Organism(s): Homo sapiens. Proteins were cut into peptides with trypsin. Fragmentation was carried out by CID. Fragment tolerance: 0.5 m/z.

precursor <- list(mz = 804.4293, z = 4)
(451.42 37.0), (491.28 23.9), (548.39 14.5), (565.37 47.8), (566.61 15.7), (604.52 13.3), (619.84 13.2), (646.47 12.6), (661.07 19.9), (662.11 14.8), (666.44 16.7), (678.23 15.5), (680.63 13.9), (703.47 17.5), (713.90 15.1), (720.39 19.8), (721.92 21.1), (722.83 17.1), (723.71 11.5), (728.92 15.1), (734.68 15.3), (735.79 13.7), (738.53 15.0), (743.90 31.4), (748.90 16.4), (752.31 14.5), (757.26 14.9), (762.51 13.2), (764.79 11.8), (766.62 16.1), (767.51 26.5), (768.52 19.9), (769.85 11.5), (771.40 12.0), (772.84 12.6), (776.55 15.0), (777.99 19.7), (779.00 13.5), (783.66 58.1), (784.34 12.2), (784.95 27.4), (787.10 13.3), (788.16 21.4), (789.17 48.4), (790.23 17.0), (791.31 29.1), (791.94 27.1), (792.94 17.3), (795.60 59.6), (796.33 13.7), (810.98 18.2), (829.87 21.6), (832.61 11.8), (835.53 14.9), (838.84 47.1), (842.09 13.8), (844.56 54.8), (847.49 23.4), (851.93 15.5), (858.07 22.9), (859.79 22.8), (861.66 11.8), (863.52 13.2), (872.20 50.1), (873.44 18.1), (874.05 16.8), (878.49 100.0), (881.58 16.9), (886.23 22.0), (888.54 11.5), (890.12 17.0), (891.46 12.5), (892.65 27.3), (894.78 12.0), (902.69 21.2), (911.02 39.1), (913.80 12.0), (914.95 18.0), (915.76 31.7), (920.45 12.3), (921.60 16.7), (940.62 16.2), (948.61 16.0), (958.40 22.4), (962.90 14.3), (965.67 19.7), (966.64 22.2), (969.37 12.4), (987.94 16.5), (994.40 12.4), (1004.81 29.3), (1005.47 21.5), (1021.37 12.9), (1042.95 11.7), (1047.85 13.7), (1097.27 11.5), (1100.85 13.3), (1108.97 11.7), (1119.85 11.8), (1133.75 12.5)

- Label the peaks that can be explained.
  451.42 y1; 565.37 y2; 666.44 y3; 767.51 y4; 1004.81 y15(2+); 872.20 b9(2+)

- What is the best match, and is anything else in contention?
  [+304.2071]-EK[+304.2071]DPEIFC[+57.0215]DPFTSATTTTNK[+304.2071] 0.99

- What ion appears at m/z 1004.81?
  Ion y15(2+) is the peak at m/z 1004.81: the last 15 residues (IFCDPFTSATTTTNK), charge 2+.